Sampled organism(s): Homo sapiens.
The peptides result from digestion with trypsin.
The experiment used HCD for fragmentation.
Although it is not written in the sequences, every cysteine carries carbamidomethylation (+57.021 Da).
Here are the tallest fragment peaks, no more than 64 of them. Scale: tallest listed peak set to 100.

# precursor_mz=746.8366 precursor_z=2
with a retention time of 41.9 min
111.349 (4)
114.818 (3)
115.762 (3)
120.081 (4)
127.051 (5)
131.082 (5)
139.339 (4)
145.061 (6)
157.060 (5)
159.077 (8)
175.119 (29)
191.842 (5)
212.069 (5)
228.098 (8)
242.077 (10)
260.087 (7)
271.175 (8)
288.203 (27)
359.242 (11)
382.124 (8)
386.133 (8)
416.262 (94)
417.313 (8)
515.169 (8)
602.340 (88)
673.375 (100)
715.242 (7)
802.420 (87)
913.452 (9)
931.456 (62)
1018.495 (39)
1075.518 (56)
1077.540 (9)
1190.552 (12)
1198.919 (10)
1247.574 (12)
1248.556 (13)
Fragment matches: y1 +R at 175.119, y2 +L at 288.203, y3 +A at 359.242, y4 +G at 416.262, y5 +W at 602.340, y6 +A at 673.375, y7 +E at 802.420, y8 +E at 931.456, y9 +S at 1018.495, y10 +G at 1075.518, y11 +N(deam) at 1190.552, y12 +G at 1247.574, b2 +AS at 159.077, y2-17 at 271.175, y8-18 at 913.452, b3-18 at 228.098, a2 at 131.082, SG-18 internal at 127.051, SG internal at 145.061, SGN(deam)-18 internal at 242.077, SGN(deam) internal at 260.087
Potential peptides:
1) ASSGN(deam)GSEEAWGALR, probability 99%
Modified residues: deamidation on N5
Elemental formula: C61H93N19O25
Intensity explained: 87%
Source protein: WW domain-binding protein 1 (WBP1, Q96G27)
Observed mass: 1491.659 Da